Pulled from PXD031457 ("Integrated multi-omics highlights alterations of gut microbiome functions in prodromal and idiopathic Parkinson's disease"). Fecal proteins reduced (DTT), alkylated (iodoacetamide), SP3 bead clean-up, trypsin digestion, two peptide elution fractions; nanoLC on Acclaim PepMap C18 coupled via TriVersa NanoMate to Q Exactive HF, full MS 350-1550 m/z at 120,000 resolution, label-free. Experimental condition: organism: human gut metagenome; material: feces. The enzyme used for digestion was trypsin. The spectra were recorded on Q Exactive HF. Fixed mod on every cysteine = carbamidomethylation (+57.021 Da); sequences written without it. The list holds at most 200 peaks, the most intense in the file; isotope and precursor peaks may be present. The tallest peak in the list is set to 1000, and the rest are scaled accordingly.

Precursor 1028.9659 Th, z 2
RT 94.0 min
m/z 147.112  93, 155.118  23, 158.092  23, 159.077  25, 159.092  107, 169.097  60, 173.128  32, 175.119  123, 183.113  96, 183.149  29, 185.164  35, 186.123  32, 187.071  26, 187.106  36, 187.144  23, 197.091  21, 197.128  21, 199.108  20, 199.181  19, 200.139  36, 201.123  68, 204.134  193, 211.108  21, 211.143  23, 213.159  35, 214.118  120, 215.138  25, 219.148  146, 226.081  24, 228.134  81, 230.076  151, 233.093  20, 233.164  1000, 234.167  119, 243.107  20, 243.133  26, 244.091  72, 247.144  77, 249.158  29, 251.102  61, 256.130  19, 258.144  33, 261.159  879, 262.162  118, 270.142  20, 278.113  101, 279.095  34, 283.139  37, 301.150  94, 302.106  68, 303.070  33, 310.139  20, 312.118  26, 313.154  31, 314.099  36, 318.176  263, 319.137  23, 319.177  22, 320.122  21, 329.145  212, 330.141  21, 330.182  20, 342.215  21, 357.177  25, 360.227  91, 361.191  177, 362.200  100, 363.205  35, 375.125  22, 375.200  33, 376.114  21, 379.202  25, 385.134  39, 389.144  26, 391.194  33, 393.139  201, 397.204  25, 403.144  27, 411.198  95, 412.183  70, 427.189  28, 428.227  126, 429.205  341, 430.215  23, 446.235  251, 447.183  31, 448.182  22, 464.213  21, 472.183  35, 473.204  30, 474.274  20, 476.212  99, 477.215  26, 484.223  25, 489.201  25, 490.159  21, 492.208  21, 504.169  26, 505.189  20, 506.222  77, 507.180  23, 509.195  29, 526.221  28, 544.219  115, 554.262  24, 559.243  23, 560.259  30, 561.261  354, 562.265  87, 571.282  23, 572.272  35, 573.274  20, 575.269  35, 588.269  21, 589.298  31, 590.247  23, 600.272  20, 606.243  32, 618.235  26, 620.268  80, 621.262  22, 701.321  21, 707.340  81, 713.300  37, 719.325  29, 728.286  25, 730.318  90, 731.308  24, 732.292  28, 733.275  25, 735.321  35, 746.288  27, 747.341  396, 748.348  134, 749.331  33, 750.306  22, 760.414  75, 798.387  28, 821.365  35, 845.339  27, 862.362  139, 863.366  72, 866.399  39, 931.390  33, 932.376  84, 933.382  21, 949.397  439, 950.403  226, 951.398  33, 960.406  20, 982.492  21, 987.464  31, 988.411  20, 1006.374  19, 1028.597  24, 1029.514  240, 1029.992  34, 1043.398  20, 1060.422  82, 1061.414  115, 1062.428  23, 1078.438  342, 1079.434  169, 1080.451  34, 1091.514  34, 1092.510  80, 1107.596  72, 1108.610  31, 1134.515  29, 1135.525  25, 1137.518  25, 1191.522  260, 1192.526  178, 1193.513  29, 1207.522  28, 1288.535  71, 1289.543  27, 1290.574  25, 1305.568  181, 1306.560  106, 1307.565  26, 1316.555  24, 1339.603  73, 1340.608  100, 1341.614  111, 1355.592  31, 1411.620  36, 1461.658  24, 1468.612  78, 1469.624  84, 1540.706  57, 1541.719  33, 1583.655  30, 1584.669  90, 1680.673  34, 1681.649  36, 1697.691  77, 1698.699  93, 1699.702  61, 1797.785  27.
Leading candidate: LFVNDYNLESDWDQNGK
Conf.: confident, 99%
Modifications: none
Elemental formula: C91H129N23O32
Monoisotopic mass: 2055.9174 Da
Residues whose order the peaks leave open: L1-F2
Interpreted peaks: 147.112 = y1, 159.092 = imm. W, 186.123 = y2-18, 187.106 = y2-17, 200.139 = internal NL-28, 204.134 = y2, 214.118 = internal VN, 215.138 = internal LE-28, 219.148 = internal FV-28, 228.134 = internal NL, 230.076 = internal ND, 233.164 = a2, 234.167 = a2 13C, 243.107 = internal QN, 243.133 = internal LE, 244.091 = internal DQ, 247.144 = internal FV, 251.102 = internal DY-28, 261.159 = b2, 262.162 = b2 13C, 278.113 = internal YN, 279.095 = internal DY, 301.150 = y3-17, 318.176 = y3, 319.177 = y3 13C, 329.145 = internal VND, 342.215 = b3-18, 357.177 = internal NLE, 360.227 = b3, 389.144 = internal SDW, 391.194 = internal YNL, 393.139 = internal NDY, 428.227 = y4-18, 429.205 = y4-17, 446.235 = y4, 474.274 = b4, 476.212 = internal FVND, 477.215 = internal FVND 13C, 492.208 = internal VNDY, 504.169 = internal SDWD, 506.222 = internal DYNL, 507.180 = internal NDYN, 561.261 = y5, 562.265 = y5 13C, 571.282 = b5-18, 572.272 = b5-17, 573.274 = b5-17 13C, 589.298 = b5, 730.318 = y6-17, 747.341 = y6, 748.348 = y6 13C, 845.339 = y7-17, 862.362 = y7, 863.366 = y7 13C, 866.399 = b7, 931.390 = y8-18, 932.376 = y8-17, 933.382 = y8-17 13C, 949.397 = y8, 950.403 = y8 13C, 1060.422 = y9-18, 1061.414 = y9-17, 1078.438 = y9, 1079.434 = y9 13C, 1191.522 = y10, 1192.526 = y10 13C, 1288.535 = y11-17, 1289.543 = y11-17 13C, 1305.568 = y11, 1306.560 = y11 13C, 1307.565 = y11 13C2, 1583.655 = y13, 1680.673 = y14-17, 1697.691 = y14, 1698.699 = y14 13C, 1699.702 = y14 13C2